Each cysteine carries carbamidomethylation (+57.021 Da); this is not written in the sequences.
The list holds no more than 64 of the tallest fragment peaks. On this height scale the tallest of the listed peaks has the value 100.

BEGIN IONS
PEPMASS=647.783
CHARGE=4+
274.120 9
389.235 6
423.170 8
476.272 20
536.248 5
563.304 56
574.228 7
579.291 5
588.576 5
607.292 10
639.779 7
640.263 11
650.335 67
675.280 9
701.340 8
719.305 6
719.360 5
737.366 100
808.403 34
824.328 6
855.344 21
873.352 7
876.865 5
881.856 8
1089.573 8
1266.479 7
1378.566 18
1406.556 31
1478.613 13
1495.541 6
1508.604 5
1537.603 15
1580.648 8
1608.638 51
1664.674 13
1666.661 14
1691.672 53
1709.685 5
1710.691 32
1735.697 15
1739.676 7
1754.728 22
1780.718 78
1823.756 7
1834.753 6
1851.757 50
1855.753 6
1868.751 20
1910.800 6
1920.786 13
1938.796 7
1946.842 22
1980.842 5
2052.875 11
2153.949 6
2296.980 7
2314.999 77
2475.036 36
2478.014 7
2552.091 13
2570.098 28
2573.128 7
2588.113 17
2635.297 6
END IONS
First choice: LCYVALDFEQEMATAASSSSLEK plus a calcium ion in place of two protons (+37.947 Da), site not determined, fairly high, 90%
Precursor neutral mass: 2587.103 Da
Peaks accounted for: 274.120 (b2), 389.235 (y3), 423.170 (CYV internal), 476.272 (y4), 536.248 (b4), 563.304 (y5), 579.291 (a5), 607.292 (b5), 650.335 (y6), 675.280 (y13++), 719.360 (y7-H2O), 737.366 (y7), 808.403 (y8), 1378.566 (a11), 1406.556 (b11), 1537.603 (b12), 1580.648 (a13), 1608.638 (b13), 1691.672 (b14-H2O), 1709.685 (b14), 1735.697 (y16-H2O), 1780.718 (b15), 1823.756 (a16), 1851.757 (b16), 1868.751 (y17), 1910.800 (a17), 1920.786 (b17-H2O), 1938.796 (b17), 2052.875 (y19), 2296.980 (y21-H2O), 2314.999 (y21), 2475.036 (y22), 2588.113 (precursor)

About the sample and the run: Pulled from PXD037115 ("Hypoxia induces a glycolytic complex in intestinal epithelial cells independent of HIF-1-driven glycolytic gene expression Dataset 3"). Organism(s): Homo sapiens. Conditions of this sample: strain: Caco-2; material: cells. Cleaved with trypsin. The peptides were measured on Q Exactive. Fragment m/z values are singly charged equivalents where a charge could be assigned, and as recorded otherwise.